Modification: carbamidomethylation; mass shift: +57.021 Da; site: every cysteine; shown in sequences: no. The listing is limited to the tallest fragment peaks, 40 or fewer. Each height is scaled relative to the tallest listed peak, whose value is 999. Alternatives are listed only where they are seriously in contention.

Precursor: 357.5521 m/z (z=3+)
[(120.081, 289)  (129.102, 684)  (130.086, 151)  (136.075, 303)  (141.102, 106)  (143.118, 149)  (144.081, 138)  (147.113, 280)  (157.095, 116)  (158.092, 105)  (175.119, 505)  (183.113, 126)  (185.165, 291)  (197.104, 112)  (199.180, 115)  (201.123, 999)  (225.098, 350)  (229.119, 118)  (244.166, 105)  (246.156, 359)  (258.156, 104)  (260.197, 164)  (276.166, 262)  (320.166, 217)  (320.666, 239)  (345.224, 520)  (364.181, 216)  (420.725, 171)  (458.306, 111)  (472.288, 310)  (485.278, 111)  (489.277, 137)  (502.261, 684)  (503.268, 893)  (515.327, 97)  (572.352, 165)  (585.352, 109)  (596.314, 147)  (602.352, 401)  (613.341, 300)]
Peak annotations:
- y1+ +R, 175.119
- y2+ +A, 246.156
- y3+ +V, 345.224
- y4+ +L, 458.306
- y5+ +G, 515.327
- y6+ +G, 572.352
- b2+ +TR, 258.156
- b6+, 613.341
- y1-NH3+, 158.092
- b6-NH3+, 596.314
Candidate: TRLQGGLVAR (firm)
Modifications: none; Elemental formula: C45H83N17O13; Theoretical neutral mass: 1069.6356 Da; Intensity explained: 22%; Measured neutral mass: 1069.634 Da

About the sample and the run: Protease for the digest: trypsin. Which instrument and fragmentation? Q Exactive HF and HCD.